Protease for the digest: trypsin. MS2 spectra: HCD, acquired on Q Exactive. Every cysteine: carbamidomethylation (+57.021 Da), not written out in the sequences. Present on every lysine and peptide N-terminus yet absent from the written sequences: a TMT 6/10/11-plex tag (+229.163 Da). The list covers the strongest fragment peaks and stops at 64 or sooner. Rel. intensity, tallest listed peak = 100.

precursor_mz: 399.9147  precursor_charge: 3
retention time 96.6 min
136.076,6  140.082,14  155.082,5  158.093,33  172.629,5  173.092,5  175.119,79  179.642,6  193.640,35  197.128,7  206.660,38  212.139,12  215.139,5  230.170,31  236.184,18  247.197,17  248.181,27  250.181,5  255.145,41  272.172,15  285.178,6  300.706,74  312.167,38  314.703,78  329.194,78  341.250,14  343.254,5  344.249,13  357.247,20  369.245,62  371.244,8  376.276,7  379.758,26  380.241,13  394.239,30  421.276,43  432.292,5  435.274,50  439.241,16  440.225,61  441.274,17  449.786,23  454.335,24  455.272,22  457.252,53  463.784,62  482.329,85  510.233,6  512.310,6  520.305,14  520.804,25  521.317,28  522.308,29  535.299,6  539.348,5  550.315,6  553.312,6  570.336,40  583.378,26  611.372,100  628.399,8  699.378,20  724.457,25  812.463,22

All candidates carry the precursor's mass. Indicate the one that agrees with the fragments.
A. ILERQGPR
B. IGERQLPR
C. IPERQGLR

ILERQGPR, listed as A.

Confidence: 0.95
Peak labels: 158.093: y1-NH3; 175.119: y1; 230.170: intact tag; 255.145: y2-NH3; 272.172: y2; 312.167: y3-NH3; 329.194: y3; 343.254: b1; 371.244: b4²⁺; 394.239: prec-NH3³⁺; 435.274: b5²⁺; 439.241: y4-H2O; 440.225: y4-NH3; 455.272: b6-NH3²⁺; 457.252: y4; 463.784: b6²⁺; 512.310: b7²⁺; 724.457: b4-NH3